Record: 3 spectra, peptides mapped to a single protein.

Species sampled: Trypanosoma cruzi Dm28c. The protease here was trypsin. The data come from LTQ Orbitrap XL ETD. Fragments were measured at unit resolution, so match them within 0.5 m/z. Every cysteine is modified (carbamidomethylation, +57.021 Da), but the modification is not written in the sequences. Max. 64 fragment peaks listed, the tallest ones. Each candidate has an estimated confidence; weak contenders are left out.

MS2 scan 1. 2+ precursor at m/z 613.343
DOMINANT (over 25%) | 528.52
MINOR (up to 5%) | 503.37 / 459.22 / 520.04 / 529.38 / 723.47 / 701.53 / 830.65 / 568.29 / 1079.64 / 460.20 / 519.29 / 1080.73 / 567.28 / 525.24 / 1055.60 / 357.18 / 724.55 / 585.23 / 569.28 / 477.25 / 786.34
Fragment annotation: 503.37 is y4; 528.52 is y9²⁺; 701.53 is y6; 723.47 is b7; 724.55 is b7 isotope; 1079.64 is b10; 1080.73 is b10 isotope
Candidate: GLPQEVVEQVK (confident, 99%)

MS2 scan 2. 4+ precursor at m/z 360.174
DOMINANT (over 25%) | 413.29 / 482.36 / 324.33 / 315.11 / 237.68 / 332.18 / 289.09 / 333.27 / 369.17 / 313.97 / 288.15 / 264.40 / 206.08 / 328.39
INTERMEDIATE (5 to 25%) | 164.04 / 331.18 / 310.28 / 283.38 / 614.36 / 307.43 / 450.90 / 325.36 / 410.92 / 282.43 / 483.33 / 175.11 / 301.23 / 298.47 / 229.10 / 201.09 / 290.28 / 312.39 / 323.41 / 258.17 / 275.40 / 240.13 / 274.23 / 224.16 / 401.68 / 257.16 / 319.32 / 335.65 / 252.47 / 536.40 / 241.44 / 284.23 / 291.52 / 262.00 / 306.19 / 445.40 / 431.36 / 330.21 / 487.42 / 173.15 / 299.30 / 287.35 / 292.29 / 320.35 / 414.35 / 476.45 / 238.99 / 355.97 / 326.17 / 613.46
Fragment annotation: 173.15 is a2; 175.11 is y1; 201.09 is b2; 237.68 is y6³⁺; 310.28 is a3; 312.39 is y2; 369.17 is y3; 482.36 is y4; 483.33 is y4 isotope; 613.46 is y5; 614.36 is b5
Candidate: SLHEM[Oxidation]NPMLGHR (fairly confident, 95%)

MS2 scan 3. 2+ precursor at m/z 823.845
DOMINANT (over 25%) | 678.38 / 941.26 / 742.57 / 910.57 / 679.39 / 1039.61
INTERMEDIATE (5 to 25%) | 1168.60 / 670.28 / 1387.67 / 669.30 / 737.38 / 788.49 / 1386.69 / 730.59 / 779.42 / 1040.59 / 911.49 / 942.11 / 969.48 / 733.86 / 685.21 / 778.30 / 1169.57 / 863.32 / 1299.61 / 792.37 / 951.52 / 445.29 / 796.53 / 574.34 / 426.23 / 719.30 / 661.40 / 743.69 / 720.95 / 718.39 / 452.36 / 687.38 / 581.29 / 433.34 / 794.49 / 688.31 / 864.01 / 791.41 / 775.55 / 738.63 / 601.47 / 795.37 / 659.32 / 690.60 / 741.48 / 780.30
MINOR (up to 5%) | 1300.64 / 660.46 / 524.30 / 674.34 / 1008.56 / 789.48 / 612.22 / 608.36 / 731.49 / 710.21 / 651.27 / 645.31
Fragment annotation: 452.36 is y3; 581.29 is y4; 608.36 is b5; 661.40 is y5-NH3; 678.38 is y5; 679.39 is y5 isotope; 719.30 is b6-H2O; 737.38 is b6; 742.57 is y12²⁺; 791.41 is y6-H2O; 792.37 is y6-NH3; 910.57 is y7; 911.49 is y7 isotope; 951.52 is b8-H2O; 969.48 is b8; 1039.61 is y8; 1040.59 is y8 isotope; 1168.60 is y9; 1169.57 is y9 isotope; 1299.61 is y10; 1300.64 is y10 isotope; 1386.69 is y11
Candidate: YPSMEETMPENYR (confident, 99%)

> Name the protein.
pyruvate, phosphate dikinase (TCDM_00696, V5BBD4).

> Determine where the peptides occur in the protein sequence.
GLPQEVVEQVK (61-71), YPSMEETMPENYR (319-331), SLHEMNPMLGHR (680-691).

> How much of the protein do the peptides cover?
Residue count: 36 covered of 794 total (5%).